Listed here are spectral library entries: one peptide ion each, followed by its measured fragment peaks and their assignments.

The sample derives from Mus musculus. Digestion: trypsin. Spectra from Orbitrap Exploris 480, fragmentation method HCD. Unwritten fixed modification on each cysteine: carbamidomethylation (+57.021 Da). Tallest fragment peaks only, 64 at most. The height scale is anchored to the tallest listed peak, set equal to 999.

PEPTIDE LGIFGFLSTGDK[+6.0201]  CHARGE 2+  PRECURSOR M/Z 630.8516
110.071/401;
111.081/76;
115.087/62;
117.055/236;
120.081/999 "F immonium";
121.101/104;
123.081/99;
127.076/92;
129.054/82;
129.102/409;
130.067/58;
133.086/506;
135.123/139 "y1-H2O";
136.076/308;
139.076/82;
139.113/163;
140.119/65;
143.119/265 "a2";
153.134/113 "y1";
171.115/140 "b2";
172.073/153;
173.130/75;
175.120/124;
177.113/87;
183.151/59;
185.165/107;
197.114/264;
199.180/445;
213.161/102;
215.127/569;
225.111/100;
227.177/65;
232.142/76;
233.167/159;
246.130/63;
256.203/64 "a3";
259.156/75;
284.197/138 "b3";
285.157/65;
303.114/126;
303.182/133;
318.184/61 "int GIF";
325.183/93 "y3";
358.474/65;
402.053/60;
416.196/85;
426.231/106 "y4";
437.119/70;
439.065/60;
513.265/239 "y5";
529.287/70;
571.323/244;
626.350/243 "y6";
702.012/67;
773.423/169 "y7";
822.460/96;
826.448/78;
829.439/83;
830.444/582 "y8";
937.506/86;
977.510/646 "y9";
979.536/91;
1053.573/70;
1147.621/114 "y11"
Certainty: 99%

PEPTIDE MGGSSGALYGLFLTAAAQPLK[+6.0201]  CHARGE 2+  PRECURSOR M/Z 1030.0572
110.072/513;
120.081/526 "F immonium";
129.103/399;
136.076/437 "Y immonium";
140.119/129;
153.133/145 "y1";
167.082/71;
167.118/100;
170.093/82;
183.114/70;
183.149/111 "int PL-CO";
189.070/81 "b2";
200.139/132;
211.144/76 "int PL";
212.103/208;
216.098/110 "int SGA";
223.156/85;
228.135/131;
246.092/105 "b3";
251.150/96;
293.114/72;
363.270/772 "y3";
364.279/84;
399.163/127;
401.179/77;
417.171/122;
455.186/141;
472.213/122;
473.319/121 "y4-H2O";
474.307/200 "y4-NH3";
491.330/123 "y4";
512.195/109;
520.219/82 "a7";
530.206/174 "b7-H2O";
548.214/197 "b7";
562.368/241 "y5";
568.273/107;
571.326/198;
575.324/71;
616.276/129;
625.278/105;
633.302/95 "a8";
633.416/253;
643.286/152 "b8-H2O";
661.298/178 "b8";
674.395/90;
693.320/76;
704.445/236 "y7";
705.461/89;
745.429/105;
805.492/375 "y8";
806.352/81 "b9-H2O";
806.518/134;
863.384/71;
908.493/75;
918.574/349 "y9";
1036.531/75;
1065.643/498 "y10";
1178.730/180 "y11";
1235.751/999 "y12";
1398.814/732 "y13";
1511.890/319 "y14";
1582.935/72 "y15";
1639.950/97 "y16"
Certainty: 99%

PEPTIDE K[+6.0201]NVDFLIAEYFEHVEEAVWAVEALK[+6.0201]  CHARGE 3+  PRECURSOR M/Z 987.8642
110.072/990 "H immonium";
120.081/631 "F immonium";
129.102/367;
135.123/999 "y1-H2O";
136.076/534 "Y immonium";
136.107/121 "y1-NH3";
140.119/127;
153.133/257 "y1";
159.092/400 "W immonium";
212.104/126;
214.122/111;
228.135/108;
232.139/215 "b2-NH3";
249.164/151 "b2";
266.217/238 "y2";
337.254/224 "y3";
348.236/151 "b3";
376.190/117 "int DFL";
463.261/247 "b4";
466.300/279 "y4";
565.368/170 "y5";
571.323/201;
610.329/166 "b5";
636.405/199 "y6";
706.392/98 "b6-NH3";
723.415/250 "b6";
743.906/115 "y13²⁺";
744.407/170 "y13²⁺ iso1";
806.909/246 "b13²⁺";
807.414/277 "b13²⁺ iso1";
822.482/346 "y7";
836.508/226 "b7";
856.442/144 "b14²⁺";
921.504/125;
963.995/125;
982.506/104;
982.856/109;
985.485/111 "b16²⁺";
992.594/183 "y9";
1021.017/222 "b17²⁺";
1021.501/241;
1036.578/142 "b9";
1063.537/224 "y18²⁺";
1064.018/186;
1064.544/234;
1070.544/302 "b18²⁺";
1071.533/227;
1120.074/131 "y19²⁺";
1121.626/234 "y10";
1151.578/96;
1199.088/140 "b20²⁺";
1199.626/298 "b10";
1200.108/145;
1250.674/618 "y11";
1251.130/122;
1307.654/101 "y22²⁺";
1349.739/294 "y12";
1357.704/131;
1414.688/151;
1415.221/120;
1475.752/270 "b12";
1486.803/137 "y13";
1487.792/160;
1616.839/115
Certainty: 90%